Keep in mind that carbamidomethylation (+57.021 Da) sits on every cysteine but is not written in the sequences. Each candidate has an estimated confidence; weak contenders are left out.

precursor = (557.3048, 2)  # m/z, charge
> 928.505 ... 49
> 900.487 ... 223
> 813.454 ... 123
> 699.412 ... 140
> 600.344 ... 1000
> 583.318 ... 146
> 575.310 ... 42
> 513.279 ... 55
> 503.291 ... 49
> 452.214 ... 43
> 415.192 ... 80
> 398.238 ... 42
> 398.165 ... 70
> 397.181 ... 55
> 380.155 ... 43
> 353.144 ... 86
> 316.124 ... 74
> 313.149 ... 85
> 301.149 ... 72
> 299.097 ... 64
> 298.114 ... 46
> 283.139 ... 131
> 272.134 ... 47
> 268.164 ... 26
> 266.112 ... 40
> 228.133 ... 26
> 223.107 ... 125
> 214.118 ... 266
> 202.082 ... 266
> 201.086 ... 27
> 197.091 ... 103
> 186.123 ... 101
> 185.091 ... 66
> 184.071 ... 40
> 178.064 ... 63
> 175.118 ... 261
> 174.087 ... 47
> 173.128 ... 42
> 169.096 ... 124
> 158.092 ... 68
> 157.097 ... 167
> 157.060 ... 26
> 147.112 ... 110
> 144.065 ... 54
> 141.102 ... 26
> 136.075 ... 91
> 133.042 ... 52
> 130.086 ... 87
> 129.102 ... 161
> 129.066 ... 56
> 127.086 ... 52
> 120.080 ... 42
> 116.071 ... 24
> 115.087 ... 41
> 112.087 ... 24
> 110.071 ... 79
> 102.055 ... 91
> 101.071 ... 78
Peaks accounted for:
112.087 immonium R-NH3
158.092 y1-NH3
174.087 int NS-CO
175.118 y1
184.071 int NS-H2O
186.123 a2
197.091 b2-NH3
202.082 int NS
214.118 b2
228.133 int NI
283.139 b3-H2O
298.114 int NSN-H2O
301.149 b3
313.149 int PTN
316.124 int NSN
397.181 b4-H2O
398.165 b4-NH3
415.192 b4
503.291 y4
583.318 y5-NH3
600.344 y5
699.412 y6
813.454 y7
900.487 y8
Peptide candidates:
  VNSNVPTNIR: 99%
PTMs: none; Calculated mass: 1112.5938 Da; Bond coverage: 6 of 9; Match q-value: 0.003; Organism: Equus caballus

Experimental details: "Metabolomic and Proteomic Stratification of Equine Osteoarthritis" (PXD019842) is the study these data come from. Taxon: Equus caballus. Sample details: material: synovial fluid; extract: ProteoMiner depleted. Digestion: trypsin. The peptides were measured on Q Exactive.